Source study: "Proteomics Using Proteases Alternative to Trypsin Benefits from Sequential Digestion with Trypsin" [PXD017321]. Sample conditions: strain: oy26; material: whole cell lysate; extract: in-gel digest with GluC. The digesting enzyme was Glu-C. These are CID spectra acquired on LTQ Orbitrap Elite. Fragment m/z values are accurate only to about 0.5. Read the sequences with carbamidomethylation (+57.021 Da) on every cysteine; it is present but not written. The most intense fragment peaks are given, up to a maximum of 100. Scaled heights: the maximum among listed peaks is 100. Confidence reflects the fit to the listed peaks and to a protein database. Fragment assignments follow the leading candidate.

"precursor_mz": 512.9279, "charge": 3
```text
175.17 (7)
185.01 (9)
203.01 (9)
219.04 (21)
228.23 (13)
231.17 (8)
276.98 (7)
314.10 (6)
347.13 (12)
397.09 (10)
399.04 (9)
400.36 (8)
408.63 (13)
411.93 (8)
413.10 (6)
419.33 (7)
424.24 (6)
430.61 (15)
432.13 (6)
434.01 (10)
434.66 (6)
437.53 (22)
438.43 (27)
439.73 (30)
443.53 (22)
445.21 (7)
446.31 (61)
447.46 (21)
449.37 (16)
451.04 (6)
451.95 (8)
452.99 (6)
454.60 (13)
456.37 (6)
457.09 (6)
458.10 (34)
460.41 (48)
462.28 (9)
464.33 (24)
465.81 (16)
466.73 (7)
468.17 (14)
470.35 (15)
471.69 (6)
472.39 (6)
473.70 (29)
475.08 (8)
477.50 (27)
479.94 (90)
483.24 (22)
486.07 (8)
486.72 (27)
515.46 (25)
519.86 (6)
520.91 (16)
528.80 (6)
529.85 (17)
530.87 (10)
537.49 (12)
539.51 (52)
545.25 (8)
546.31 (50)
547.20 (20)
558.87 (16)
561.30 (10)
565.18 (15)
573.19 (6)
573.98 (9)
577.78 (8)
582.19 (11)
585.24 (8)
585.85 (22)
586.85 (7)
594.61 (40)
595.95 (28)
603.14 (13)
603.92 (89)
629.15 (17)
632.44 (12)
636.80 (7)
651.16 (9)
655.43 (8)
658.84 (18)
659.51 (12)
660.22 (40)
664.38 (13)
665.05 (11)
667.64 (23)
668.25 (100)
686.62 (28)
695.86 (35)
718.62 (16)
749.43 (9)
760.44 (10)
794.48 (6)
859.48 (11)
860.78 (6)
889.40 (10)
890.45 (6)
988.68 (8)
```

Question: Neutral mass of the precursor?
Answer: (m/z − 1.00728) × 3 = 1535.762 Da.

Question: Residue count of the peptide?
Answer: Its length is 13 residues.

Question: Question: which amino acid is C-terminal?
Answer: E = glutamate.

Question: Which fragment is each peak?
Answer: 219.04 -> y2 | 347.13 -> y3 | 446.31 -> y4 | 561.30 -> y5 | 473.70 -> y8^2 | 539.51 -> y9^2 | 668.25 -> y11^2 | 718.62 -> y12^2 | 203.01 -> b2 | 460.41 -> b4 | 438.43 -> b7^2 | 546.31 -> b9^2 | 595.95 -> b10^2 | 660.22 -> b11^2 | 695.86 -> b12^2 | 185.01 -> b2-H2O | 314.10 -> b3-H2O | 573.19 -> b5-H2O | 175.17 -> a2 | 447.46 -> y4 13C

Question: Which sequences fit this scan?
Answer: TTEKMRQTDVKAE
Assignment confidence: 0.99

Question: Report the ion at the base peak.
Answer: The signal at m/z 668.25 corresponds to y11^2, namely the last 11 residues (EKMRQTDVKAE), charge 2+.